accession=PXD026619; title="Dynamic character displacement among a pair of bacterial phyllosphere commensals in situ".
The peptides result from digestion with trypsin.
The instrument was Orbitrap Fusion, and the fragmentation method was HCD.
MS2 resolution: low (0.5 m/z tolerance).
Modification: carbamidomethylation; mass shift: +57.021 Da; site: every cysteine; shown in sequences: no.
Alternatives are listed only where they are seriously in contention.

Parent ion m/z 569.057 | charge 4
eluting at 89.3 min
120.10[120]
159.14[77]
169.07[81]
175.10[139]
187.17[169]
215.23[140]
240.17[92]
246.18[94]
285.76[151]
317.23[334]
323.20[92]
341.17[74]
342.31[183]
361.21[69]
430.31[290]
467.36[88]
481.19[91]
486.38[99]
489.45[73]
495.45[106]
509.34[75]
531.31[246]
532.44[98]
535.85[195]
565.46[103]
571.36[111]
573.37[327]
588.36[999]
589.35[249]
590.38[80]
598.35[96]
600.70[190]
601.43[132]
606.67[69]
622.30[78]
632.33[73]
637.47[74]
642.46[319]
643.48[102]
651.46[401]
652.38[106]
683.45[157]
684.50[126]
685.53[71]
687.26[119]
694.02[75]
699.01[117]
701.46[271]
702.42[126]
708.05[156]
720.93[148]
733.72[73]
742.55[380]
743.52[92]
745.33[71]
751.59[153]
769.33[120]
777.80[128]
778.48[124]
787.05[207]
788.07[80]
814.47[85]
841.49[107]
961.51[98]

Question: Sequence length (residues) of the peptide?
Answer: Its length is 21 residues.

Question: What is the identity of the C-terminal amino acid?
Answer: R = arginine.

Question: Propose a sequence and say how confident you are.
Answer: DKWRDPYPAATLSALGTLAAR 0.99

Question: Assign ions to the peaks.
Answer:
159.14	immonium W
175.10	y1
246.18	y2
317.23	y3
481.19	b7^2
531.31	y5
532.44	y5 M+1
565.46	b9^2
571.36	y6-NH3
588.36	y6
589.35	y6 M+1
642.46	b11-H2O^2
651.46	b11^2
683.45	y7-H2O or b5-H2O
699.01	b12-H2O^2
701.46	y7
702.42	y7 M+1
708.05	b12^2
742.55	b13-H2O^2
751.59	b13^2
787.05	b14^2 or y16^2
841.49	y9-H2O
961.51	b7

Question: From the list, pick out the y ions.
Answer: y1, y2, y3, y5, y6 and y7.